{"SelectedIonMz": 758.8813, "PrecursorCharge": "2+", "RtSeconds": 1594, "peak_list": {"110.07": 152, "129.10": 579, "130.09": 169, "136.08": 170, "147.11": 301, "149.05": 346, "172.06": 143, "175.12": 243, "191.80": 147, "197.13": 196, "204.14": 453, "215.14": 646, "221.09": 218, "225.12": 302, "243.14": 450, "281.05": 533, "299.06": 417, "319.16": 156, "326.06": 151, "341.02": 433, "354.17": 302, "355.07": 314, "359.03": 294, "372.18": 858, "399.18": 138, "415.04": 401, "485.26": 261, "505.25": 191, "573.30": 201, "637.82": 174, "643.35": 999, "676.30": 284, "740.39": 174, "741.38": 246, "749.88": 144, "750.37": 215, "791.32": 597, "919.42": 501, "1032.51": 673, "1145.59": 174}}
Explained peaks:
147.11,y(1) +K
204.14,y(2) +G
319.16,y(3) +D
676.30,y(7)
791.32,y(8) +D
919.42,y(9) +K
1032.51,y(10) +L
1145.59,y(11) +I
573.30,y(11)^2+
637.82,y(12)^2+ +E
243.14,b(2) +EI
372.18,b(3) +E
485.26,b(4) +I
129.10,y(1)-H2O
130.09,y(1)-NH3
225.12,b(2)-H2O
354.17,b(3)-H2O
215.14,a(2)
749.88,precursor-H2O^2+
750.37,precursor-NH3^2+
Candidate: EIEILKDGDNADGK 0.99
Formula: C63H105N17O26
Cleavages seen: 9 of 13
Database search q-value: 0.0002
Organism: Saccharomyces cerevisiae
Residues whose order the peaks leave open: E1-I2, G8-A11

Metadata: Taxon: Saccharomyces cerevisiae. Recorded for this sample: material: mitochondria; genotype: fmp40 deletion; method: Orbitrap Exploris 480, DDA positive mode. The digestion used trypsin. Fragmented by HCD.